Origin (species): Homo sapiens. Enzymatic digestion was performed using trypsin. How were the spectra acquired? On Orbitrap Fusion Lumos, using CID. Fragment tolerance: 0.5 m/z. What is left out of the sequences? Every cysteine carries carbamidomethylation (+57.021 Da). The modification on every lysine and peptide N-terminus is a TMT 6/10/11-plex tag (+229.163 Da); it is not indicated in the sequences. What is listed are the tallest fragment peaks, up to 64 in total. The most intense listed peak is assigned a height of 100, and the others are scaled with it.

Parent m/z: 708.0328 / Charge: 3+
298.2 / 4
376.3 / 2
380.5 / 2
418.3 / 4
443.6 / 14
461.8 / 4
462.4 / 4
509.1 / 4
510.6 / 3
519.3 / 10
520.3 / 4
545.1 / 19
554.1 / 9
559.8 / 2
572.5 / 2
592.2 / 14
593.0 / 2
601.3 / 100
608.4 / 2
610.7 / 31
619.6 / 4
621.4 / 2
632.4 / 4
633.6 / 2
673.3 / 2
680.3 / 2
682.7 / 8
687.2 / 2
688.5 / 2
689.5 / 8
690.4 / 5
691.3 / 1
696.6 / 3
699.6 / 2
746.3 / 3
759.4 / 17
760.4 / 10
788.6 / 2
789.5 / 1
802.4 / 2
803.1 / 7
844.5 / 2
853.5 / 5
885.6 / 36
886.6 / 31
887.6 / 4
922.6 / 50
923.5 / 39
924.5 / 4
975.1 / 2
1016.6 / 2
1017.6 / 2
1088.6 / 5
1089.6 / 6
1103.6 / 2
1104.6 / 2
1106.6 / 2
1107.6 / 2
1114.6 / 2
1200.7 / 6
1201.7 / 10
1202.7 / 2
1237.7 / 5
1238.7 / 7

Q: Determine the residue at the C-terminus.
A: That is arginine (R).

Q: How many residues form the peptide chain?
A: The peptide has 17 residues.

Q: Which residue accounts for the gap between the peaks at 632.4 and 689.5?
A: The spacing of 57.1 matches glycine (G), whose residue mass is 57.0.

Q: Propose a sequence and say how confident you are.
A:
- TIDEAYPSMPVGITGWR (prob. 99%)

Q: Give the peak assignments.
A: [(418.3, "y3+"), (519.3, "y4+"), (632.4, "y5+"), (689.5, "y6+"), (885.6, "y8+"), (443.6, "y8++"), (1016.6, "y9+"), (509.1, "y9++"), (1200.7, "y11+"), (601.3, "y11++"), (688.5, "b4+"), (759.4, "b5+"), (922.6, "b6+"), (1106.6, "b8+"), (554.1, "b8++"), (1237.7, "b9+"), (592.2, "y11-H2O++"), (1088.6, "b8-H2O+"), (545.1, "b8-H2O++"), (610.7, "b9-H2O++"), (520.3, "y4+ M+1"), (633.6, "y5+ M+1"), (760.4, "b5+ M+1")]

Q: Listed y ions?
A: y3, y4, y5, y6, y8, y9 and y11.

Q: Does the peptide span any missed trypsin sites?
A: Count: 0.

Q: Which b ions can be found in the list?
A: b4, b5, b6, b8 and b9.